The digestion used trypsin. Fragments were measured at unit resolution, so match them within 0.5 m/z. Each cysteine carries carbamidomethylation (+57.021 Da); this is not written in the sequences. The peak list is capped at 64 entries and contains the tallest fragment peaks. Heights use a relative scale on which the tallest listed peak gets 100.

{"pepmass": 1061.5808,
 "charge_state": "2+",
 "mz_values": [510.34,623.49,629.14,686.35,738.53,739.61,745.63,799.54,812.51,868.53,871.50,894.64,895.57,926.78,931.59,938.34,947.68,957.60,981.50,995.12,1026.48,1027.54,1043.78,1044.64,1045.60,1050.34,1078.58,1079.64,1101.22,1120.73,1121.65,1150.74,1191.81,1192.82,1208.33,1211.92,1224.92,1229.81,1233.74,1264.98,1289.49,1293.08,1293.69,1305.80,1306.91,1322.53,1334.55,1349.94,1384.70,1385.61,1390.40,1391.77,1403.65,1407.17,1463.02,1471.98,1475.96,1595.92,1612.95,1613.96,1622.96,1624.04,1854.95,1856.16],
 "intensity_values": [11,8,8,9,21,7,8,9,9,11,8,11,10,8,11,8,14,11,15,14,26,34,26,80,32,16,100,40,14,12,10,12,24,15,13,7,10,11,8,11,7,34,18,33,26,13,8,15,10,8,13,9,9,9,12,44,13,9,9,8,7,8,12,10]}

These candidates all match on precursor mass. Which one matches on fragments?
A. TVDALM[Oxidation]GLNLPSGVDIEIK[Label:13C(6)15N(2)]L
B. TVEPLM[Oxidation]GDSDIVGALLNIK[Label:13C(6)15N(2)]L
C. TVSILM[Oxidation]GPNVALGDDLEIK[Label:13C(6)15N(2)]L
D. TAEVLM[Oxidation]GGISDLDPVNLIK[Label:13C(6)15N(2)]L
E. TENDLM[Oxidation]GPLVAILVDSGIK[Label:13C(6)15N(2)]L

A fits best.

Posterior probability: 99%
What each peak is: 510.34: y4, 623.49: y5, 738.53: y6, 894.64: y8, 981.50: y9, 1078.58: y10, 1191.81: y11, 1305.80: y12, 1475.96: y14, 1622.96: y15, 868.53: y16++, 931.59: b9, 1044.64: b10, 1384.70: b14, 1612.95: b16, 1854.95: b18, 686.35: b7-H2O, 799.54: b8-H2O, 1027.54: b10-NH3, 1595.92: b16-NH3, 739.61: y6 iso1, 1045.60: b10 iso1, 1079.64: y10 iso1, 1192.82: y11 iso1, 1306.91: y12 iso1, 1385.61: b14 iso1, 1613.96: b16 iso1, 1624.04: y15 iso1